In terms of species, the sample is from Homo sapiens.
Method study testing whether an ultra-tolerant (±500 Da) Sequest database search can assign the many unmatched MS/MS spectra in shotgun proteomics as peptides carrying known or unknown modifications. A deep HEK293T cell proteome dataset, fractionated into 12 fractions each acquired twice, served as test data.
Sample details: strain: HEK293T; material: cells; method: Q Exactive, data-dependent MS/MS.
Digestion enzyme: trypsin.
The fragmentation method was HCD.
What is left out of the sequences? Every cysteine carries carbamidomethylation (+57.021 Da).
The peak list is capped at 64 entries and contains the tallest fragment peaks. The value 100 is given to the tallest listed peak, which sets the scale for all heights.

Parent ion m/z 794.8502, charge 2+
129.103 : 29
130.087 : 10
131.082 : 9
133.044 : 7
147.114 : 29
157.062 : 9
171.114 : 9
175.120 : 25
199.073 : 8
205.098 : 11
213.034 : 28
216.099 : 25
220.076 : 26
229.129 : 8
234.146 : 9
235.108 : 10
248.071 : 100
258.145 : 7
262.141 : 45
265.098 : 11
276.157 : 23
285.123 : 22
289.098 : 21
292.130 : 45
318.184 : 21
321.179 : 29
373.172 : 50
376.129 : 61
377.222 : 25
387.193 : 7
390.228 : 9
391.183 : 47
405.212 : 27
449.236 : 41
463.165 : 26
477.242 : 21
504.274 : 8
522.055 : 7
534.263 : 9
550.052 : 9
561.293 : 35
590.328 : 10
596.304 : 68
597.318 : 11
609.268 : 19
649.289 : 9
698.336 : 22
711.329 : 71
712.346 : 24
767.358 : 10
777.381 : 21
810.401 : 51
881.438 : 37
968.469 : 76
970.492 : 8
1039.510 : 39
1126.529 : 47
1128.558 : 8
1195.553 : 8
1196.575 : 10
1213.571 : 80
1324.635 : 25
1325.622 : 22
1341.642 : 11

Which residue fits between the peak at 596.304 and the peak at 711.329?
Between the peaks lies a gap of 115.025, matching aspartate (D), for which the residue mass is 115.027.

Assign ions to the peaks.
- y1 +K, 147.114
- y2 +S, 234.146
- y3 +S, 321.179
- y5 +GA, 449.236
- y6 +F, 596.304
- y7 +D, 711.329
- y8 +V, 810.401
- y9 +A, 881.438
- y10 +S, 968.469
- y11 +A, 1039.510
- y12 +S, 1126.529
- y13 +S, 1213.571
- y14 +Q, 1341.642
- b2 +SC, 248.071
- b3 +Q, 376.129
- b4 +S, 463.165
- y1-H2O, 129.103
- y1-NH3, 130.087
- y13-H2O, 1195.553
- a2, 220.076
- AV internal, 171.114
- FG internal, 205.098
- QS internal, 216.099
- SAV internal, 258.145
- CQ internal, 289.098
- SAVD internal, 373.172
- C(cam) immonium, 133.044

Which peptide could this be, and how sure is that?
1) SCQSSASAVDFGASSK | 0.99

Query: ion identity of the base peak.
m/z 248.071 is b2: the first 2 residues (SC), charge 1+.

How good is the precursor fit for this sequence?
With a calculated m/z of 794.8490, the error comes to +1.5 ppm.

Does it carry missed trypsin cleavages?
Missed cleavages: none.

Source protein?
DBF4-type zinc finger-containing protein 2 (ZDBF2, Q9HCK1), residues 1702 to 1717.